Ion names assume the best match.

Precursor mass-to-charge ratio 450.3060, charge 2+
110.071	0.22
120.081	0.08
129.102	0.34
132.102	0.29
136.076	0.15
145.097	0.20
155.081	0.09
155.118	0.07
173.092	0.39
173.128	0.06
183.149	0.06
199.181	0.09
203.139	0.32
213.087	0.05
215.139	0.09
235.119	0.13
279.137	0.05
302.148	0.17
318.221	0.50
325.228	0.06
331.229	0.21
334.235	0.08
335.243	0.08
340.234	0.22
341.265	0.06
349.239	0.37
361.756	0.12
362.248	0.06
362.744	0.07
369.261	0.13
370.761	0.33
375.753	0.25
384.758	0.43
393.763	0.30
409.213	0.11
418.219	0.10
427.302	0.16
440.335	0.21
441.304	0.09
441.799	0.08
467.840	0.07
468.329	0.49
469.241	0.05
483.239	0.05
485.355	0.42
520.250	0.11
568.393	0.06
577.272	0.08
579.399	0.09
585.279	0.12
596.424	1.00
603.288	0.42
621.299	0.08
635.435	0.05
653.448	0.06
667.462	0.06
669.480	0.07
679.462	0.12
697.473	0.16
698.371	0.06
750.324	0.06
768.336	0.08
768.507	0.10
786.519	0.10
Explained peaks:
132.102 y1
203.139 y2
340.234 b6-H2O(2+)
341.265 a3
349.239 b6(2+)
369.261 b3
375.753 b7-H2O(2+)
384.758 b7(2+)
440.335 a4
441.304 p-H2O(2+)
468.329 b4
579.399 b5-NH3
596.424 b5
669.480 a6
679.462 b6-H2O
697.473 b6
768.507 b7
Leading candidate: RLVVKTAL
Match confidence: near certain
Alternative assignments: none
Monoisotopic mass: 898.5964 Da
Precursor error: +1.2 ppm
Explained intensity: 41%
Cleavages seen: 5 of 7

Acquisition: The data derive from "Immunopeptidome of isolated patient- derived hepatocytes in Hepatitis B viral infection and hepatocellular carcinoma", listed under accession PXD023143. The biological material was derived from Homo sapiens. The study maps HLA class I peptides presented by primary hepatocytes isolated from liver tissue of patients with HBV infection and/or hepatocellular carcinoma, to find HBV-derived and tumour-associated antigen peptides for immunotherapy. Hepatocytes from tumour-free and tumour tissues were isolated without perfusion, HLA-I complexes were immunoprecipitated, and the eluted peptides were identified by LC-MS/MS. Conditions of this sample: extract: HLA-I bound peptides (immunoprecipitation). The analysis was done without digesting the sample with a protease. Peptides were fragmented with HCD and the spectra were recorded on Orbitrap Fusion Lumos.